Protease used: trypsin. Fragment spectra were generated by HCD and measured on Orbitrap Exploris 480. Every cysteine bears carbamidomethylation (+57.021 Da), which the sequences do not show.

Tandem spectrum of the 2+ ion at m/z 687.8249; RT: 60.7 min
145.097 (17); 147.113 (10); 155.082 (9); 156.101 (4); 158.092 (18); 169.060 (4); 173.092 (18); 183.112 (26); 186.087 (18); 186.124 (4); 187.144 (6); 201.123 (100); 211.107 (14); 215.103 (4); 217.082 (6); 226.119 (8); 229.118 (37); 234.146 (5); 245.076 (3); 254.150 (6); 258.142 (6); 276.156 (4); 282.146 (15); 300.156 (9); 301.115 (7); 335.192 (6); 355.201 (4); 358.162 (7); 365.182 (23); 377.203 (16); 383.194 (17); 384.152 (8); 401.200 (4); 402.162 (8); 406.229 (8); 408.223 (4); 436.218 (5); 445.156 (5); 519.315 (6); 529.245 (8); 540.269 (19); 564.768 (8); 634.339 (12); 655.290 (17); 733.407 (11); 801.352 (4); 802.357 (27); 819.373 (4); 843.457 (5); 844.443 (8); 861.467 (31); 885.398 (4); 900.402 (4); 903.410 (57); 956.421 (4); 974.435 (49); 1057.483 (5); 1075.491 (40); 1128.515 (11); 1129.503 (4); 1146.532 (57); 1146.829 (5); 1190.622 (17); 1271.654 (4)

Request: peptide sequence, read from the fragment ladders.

Precursor m/z 687.8249 at 2+ works out to 1373.635 Da neutral mass.

y ions: C-terminus first, starting mass water plus a proton (19.018):
y1 147.113: +128.095 = K
y2 276.156: +129.043 = E
y3 377.203: +101.047 = T
y4 540.269: +163.066 = Y
y5 655.290: +115.021 = D
y6 802.357: +147.067 = F
y7 903.410: +101.053 = T
y8 974.435: +71.025 = A
y9 1075.491: +101.056 = T
y10 1146.532: +71.041 = A
Remainder from the last y ion to MH+: 228.11 = possibly D + L/I, or E + V, or M + P (order not shown)

Start at 1.007 (a proton) and follow the b series from the N-terminus:
b2 229.118: +228.111 = possibly D + L/I, or E + V, or M + P (order not shown)
b3 300.156: +71.038 = A
b4 401.200: +101.044 = T

Combined: [gap 228.111]ATATFDYTEK. These steps give only the mass of each gap.

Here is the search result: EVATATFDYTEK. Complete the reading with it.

The gap of 228.111 is EV, calculated 228.111.
Peptide mass: 1373.635 Da (calculated).

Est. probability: 99%
Annotation:
mz,ion
147.113,y1 +K
276.156,y2 +E
377.203,y3 +T
540.269,y4 +Y
655.290,y5 +D
802.357,y6 +F
903.410,y7 +T
974.435,y8 +A
1075.491,y9 +T
1146.532,y10 +A
229.118,b2 +EV
300.156,b3 +A
401.200,b4 +T
258.142,y2-H2O
885.398,y7-H2O
1057.483,y9-H2O
529.245,y9-H2O(2+)
1128.515,y10-H2O
1129.503,y10-NH3
564.768,y10-H2O(2+)
211.107,b2-H2O
282.146,b3-H2O
383.194,b4-H2O
201.123,a2
145.097,internal-AT-CO
155.082,internal-AT-H2O
173.092,internal-AT
Further peaks fit a co-eluting peptide: NADTIQVDIATSK (2+, m/z 688.36): b2 186.087, y2 234.146, b3 301.115, y3 335.192, b4 402.162, y4 406.229, y5 519.315, y6 634.339, y7 733.407, y8 861.467, y11 1190.622